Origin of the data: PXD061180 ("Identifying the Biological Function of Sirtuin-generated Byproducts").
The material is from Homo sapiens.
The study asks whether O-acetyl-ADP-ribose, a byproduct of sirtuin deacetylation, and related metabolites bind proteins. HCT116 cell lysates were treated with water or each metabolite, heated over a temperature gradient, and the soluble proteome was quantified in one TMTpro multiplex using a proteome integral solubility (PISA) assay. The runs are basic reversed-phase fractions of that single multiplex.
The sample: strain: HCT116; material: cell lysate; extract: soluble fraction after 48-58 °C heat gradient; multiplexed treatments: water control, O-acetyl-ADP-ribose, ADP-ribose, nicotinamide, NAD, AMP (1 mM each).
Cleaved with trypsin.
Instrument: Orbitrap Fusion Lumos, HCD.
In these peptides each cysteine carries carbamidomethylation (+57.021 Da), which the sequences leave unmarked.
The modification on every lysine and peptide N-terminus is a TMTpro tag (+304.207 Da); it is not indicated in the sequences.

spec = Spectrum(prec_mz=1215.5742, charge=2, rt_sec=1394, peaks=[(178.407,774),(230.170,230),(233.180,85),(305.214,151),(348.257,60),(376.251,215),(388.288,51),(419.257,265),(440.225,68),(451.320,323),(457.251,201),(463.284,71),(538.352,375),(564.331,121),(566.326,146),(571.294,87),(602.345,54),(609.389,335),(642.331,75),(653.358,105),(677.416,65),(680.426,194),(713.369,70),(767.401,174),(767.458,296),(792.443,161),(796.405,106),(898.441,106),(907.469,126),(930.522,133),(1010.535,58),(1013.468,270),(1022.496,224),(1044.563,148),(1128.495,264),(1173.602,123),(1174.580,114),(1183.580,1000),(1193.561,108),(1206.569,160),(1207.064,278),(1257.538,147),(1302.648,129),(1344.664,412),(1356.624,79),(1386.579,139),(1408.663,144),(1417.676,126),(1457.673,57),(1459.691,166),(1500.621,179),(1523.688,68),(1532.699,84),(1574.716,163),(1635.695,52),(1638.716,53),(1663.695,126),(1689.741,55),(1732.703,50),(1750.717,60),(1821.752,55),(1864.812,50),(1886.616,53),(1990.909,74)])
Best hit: NFSNMDDEENYSAASK (0.99)
Mods: only the fixed ones; Chemical formula: C90[13C]14H158N22[15N]4O38S; Monoisotopic mass: 2429.1302 Da; Backbone bonds with an ion: 15 of 15; Observed mass: 2429.134 Da
Fragment assignments: {"intact tag": 305.214, "b1": 419.257, "y1": 451.320, "y2": 538.352, "b2": 566.326, "y3": 609.389, "b3": 653.358, "y4": 680.426, "b4": 767.401, "y5": 767.458, "b5": 898.441, "y6": 930.522, "b6": 1013.468, "y7": 1044.563, "b7": 1128.495, "y8": 1173.602, "prec-H2O++": 1206.569, "prec-NH3++": 1207.064, "b8": 1257.538, "y9": 1302.648, "b9": 1386.579, "y10": 1417.676, "b10": 1500.621, "y11": 1532.699, "a11": 1635.695, "b11": 1663.695, "b12-H2O": 1732.703, "b12": 1750.717, "b13": 1821.752, "y14": 1864.812}